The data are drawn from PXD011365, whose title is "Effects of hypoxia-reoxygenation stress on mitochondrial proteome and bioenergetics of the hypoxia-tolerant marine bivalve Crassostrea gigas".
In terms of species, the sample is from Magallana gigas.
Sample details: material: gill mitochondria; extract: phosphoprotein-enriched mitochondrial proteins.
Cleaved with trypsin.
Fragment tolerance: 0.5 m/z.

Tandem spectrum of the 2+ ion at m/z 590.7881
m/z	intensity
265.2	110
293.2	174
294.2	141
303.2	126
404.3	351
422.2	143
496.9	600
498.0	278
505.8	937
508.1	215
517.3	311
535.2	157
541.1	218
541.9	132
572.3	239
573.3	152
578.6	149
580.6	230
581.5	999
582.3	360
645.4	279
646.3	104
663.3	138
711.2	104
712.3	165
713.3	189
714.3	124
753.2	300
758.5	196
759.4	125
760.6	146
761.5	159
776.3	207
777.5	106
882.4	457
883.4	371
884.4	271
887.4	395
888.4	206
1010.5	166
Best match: VAQENMDVFK
Estimated confidence: secure
Other candidates: none
Elemental formula: C51H81N13O17S
Precursor mass error: +1.9 ppm
Share of listed intensity explained: 36%
Bonds covered: 5 of 9
Neutral mass: 1179.562 Da
Residues whose order the peaks leave open: V1-A2, N5-M6, D7-V8, F9-K10
Peak annotations: 508.1 is y4; 753.2 is y6; 882.4 is y7; 1010.5 is y8; 505.8 is y8 2+; 887.4 is b8; 581.5 is precursor-H2O 2+; 888.4 is b8 iso1